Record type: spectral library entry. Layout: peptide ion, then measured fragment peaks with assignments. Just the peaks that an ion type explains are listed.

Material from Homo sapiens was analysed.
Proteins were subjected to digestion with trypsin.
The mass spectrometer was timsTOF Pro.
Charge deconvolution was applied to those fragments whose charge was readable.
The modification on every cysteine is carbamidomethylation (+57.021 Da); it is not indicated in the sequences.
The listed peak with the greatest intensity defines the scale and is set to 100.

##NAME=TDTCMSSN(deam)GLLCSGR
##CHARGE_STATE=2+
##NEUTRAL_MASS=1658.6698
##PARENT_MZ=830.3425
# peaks
(318.127) 13 [b3]
(450.164) 10 [a4]
(460.146) 23 [b4-H2O]
(478.158) 53 [b4]
(479.204) 63 [y4]
(591.188) 10 [b5-H2O]
(592.283) 33 [y5]
(609.203) 9 [b5]
(678.216) 13 [b6-H2O]
(696.228) 15 [b6]
(705.375) 21 [y6]
(762.395) 33 [y7]
(821.340) 12 [p-H2O^2+]
(877.427) 37 [y8]
(964.455) 27 [y9]
(1051.487) 100 [y10]
(1181.497) 8 [b11]
(1182.533) 13 [y11]
(1425.608) 8 [y13-H2O]
Reliability: 99%

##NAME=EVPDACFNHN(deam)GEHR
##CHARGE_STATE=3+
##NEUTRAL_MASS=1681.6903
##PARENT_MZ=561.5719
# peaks
(312.172) 4 [y2]
(422.148) 2 [int(CFN)]
(444.151) 2 [int(PDAC)]
(481.221) 1 [y4-NH3]
(498.240) 14 [y4]
(506.226) 3 [y8^2+]
(559.206) 1 [int(CFNH)]
(593.233) 2 [b10^2+]
(613.267) 16 [y5]
(621.753) 4 [b11^2+]
(705.259) 1 [int(PDACFN)]
(750.325) 7 [y6]
(864.368) 2 [y7]
(1171.463) 8 [y9]
(1339.508) 7 [y11-H2O]
(1357.543) 28 [y11]
(1436.571) 7 [y12-H2O]
(1437.580) 7 [y12-NH3]
(1454.593) 100 [y12]
Reliability: 99%

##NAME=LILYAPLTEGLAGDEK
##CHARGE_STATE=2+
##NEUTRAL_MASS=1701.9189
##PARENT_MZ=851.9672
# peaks
(227.174) 6 [b2]
(277.153) 4 [int(LY)]
(340.257) 11 [b3]
(348.190) 21 [int(LYA)]
(390.238) 9 [int(ILY)]
(448.204) 6 [y4]
(461.274) 28 [int(ILYA)]
(503.320) 12 [b4]
(546.369) 5 [a5]
(565.293) 18 [y11^2+]
(574.360) 11 [b5]
(632.324) 13 [y6]
(689.348) 16 [y7]
(818.394) 7 [y8]
(919.439) 14 [y9]
(1111.575) 5 [y11-H2O]
(1129.578) 100 [y11]
(1182.583) 5 [y12-H2O]
(1200.616) 32 [y12]
(1363.684) 6 [y13]
Reliability: 99%